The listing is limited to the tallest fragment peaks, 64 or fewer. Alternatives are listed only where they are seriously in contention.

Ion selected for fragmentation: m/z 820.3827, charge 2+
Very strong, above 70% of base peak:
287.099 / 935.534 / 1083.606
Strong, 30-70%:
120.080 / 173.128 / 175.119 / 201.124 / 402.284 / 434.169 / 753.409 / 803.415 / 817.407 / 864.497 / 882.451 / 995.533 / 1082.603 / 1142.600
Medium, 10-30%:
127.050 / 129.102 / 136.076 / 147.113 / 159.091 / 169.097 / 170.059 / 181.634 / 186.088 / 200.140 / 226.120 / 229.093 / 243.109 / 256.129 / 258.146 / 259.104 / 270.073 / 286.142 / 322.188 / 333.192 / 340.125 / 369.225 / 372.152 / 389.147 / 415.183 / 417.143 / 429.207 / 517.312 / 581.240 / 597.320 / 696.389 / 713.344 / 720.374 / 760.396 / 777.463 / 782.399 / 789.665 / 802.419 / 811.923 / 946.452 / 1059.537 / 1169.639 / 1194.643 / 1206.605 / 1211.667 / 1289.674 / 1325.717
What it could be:
#1 ND[Carbamidomethyl]FFLEGPFM[Oxidation]PPR: toss-up, 50%
#2 [Carbamidomethyl]-NDFFLEGPFM[Oxidation]PPR: long shot, 20%
#3 other: long shot, 30%
Positional isomers that this scan does not fully resolve.
Labelled peaks, taking the likeliest candidate: immonium F at 120.080; y1 at 175.119; a2 at 259.104; b2-NH3 at 270.073; b2 at 287.099; y3 at 369.225; b3-NH3 at 417.143; b3 at 434.169; b4 at 581.240; y6-CH4SO at 696.389; y7-CH4SO at 753.409; y6 at 760.396; y7 at 817.407; y8-CH4SO at 882.451; y8 at 946.452; y9-CH4SO at 995.533; y9 at 1059.537; y10-CH4SO at 1142.600; y10 at 1206.605; y11-CH4SO at 1289.674

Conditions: Sample from Mus musculus. Experimental condition: material: keratinocytes; genotype: Cre-inducible TurboID-MAP3K1 transgenic. enzyme=trypsin. Mass spectrometer: Orbitrap Eclipse. Fragmentation method: HCD.